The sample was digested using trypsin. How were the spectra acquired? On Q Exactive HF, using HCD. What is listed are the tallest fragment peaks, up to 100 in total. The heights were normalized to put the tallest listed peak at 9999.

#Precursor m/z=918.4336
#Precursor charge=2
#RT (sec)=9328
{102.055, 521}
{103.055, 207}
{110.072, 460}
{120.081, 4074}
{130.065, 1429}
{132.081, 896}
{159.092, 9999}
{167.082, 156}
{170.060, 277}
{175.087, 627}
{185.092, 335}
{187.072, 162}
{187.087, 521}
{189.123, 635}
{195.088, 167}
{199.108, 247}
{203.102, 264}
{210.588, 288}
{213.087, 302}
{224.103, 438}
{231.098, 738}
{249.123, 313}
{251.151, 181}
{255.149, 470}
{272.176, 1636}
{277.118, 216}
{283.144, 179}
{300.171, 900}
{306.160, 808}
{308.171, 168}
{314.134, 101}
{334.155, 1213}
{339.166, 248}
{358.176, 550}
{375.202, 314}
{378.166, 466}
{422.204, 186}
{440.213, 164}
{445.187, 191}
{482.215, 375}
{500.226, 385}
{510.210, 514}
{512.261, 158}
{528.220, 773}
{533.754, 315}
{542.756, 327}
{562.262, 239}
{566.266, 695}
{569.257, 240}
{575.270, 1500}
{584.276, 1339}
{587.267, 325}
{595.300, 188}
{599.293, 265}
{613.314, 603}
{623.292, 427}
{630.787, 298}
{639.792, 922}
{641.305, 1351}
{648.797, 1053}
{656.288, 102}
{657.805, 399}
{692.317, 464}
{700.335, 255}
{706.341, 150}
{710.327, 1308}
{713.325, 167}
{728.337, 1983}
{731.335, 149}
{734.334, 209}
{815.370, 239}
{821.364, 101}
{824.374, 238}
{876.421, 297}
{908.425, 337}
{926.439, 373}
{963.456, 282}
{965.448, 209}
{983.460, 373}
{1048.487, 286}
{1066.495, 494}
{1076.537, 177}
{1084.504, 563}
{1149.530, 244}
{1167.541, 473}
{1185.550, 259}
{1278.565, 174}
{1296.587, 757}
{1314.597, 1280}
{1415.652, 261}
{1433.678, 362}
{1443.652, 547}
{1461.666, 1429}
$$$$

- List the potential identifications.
  EGFGHLSPTGTTEFWLG, firm

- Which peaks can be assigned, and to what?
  [(102.055, "a1+"), (110.072, "imm(H)"), (120.081, "imm(F)"), (159.092, "imm(W)"), (167.082, "internal SP-H2O"), (185.092, "internal SP"), (187.072, "b2+"), (189.123, "y2+"), (195.088, "internal GH"), (199.108, "internal PT"), (203.102, "internal TT"), (213.087, "internal TE-H2O"), (231.098, "internal TE"), (249.123, "internal EF-CO"), (251.151, "internal HL"), (272.176, "internal WL-CO"), (277.118, "internal EF"), (300.171, "internal WL"), (306.160, "internal FW-CO"), (308.171, "internal GHL"), (334.155, "internal FW"), (375.202, "y3+"), (378.166, "internal TEF"), (500.226, "a5+"), (510.210, "b5-H2O+"), (528.220, "b5+"), (533.754, "b11-H2O++"), (542.756, "b11++"), (584.276, "b12-H2O++"), (587.267, "internal PTGTTE"), (613.314, "a6+"), (623.292, "b6-H2O+"), (641.305, "b6+"), (648.797, "b13-H2O++"), (657.805, "b13++"), (710.327, "b7-H2O+"), (728.337, "b7+"), (731.335, "b14++"), (815.370, "b15-H2O++"), (824.374, "b15++"), (908.425, "b9-H2O+"), (926.439, "b9+"), (965.448, "b10-H2O+"), (983.460, "b10+"), (1066.495, "b11-H2O+"), (1084.504, "b11+"), (1167.541, "b12-H2O+"), (1185.550, "b12+"), (1296.587, "b13-H2O+"), (1314.597, "b13+"), (1433.678, "a14+"), (1443.652, "b14-H2O+"), (1461.666, "b14+")]

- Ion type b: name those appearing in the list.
  b2, b5, b6, b7, b9, b10, b11, b12, b13, b14 and b15.

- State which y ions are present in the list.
  y2 and y3.